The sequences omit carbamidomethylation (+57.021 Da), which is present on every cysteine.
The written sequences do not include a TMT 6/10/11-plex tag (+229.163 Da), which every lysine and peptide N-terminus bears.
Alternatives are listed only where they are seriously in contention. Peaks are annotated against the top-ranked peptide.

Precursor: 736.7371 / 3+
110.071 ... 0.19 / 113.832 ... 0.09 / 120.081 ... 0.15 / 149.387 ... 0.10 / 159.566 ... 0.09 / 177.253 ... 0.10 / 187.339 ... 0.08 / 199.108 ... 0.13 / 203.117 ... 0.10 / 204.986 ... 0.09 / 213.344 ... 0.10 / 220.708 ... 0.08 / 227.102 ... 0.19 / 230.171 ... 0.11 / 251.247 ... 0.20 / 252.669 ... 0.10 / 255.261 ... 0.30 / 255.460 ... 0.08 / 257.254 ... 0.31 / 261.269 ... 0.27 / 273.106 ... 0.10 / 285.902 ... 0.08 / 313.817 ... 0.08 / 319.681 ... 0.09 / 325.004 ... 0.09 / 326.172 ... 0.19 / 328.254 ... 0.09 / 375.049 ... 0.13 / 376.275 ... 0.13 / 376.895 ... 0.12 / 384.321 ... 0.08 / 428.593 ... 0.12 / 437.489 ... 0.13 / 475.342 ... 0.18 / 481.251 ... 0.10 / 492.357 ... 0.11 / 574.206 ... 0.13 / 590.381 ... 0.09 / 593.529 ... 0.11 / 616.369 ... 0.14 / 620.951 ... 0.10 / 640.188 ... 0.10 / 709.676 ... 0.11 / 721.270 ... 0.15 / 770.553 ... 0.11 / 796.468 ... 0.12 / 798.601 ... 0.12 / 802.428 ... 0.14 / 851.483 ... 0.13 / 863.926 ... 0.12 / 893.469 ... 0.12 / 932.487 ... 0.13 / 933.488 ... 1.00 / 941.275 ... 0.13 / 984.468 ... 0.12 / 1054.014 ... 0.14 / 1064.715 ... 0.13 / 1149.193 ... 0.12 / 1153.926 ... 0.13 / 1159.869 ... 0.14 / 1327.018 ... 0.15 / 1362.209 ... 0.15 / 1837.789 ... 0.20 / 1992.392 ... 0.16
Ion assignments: {"376.275": "y(1) +K", "475.342": "y(2) +V", "590.381": "y(3) +D", "851.483": "y(5) +FN", "616.369": "b(3) +ISW", "933.488": "b(6) +TTD", "120.081": "imm F", "230.171": "intact tag"}
Putative IDs:
* ISWTTDVPEVFNDVK	strong
Mods: only the fixed ones
Molecular formula: C96[13C]8H160N20[15N]2O30
Theoretical neutral mass: 2207.1880 Da
Share of listed intensity explained: 21%
Backbone bonds with an ion: 6 of 14
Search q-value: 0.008
Precursor neutral mass: 2207.189 Da

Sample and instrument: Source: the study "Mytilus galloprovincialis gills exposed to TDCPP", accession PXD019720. The specimen is from Mytilus galloprovincialis. Experimental condition: run type: fraction series; material: gills; mixed conditions: control, solvent control (acetone) and TDCPP 10 µg/L at 7 and 28 days; extract: high pH reversed-phase peptide fraction; fraction: fraction 5. Enzymatic digestion was performed using trypsin. Instrument for these spectra: LTQ Orbitrap Elite.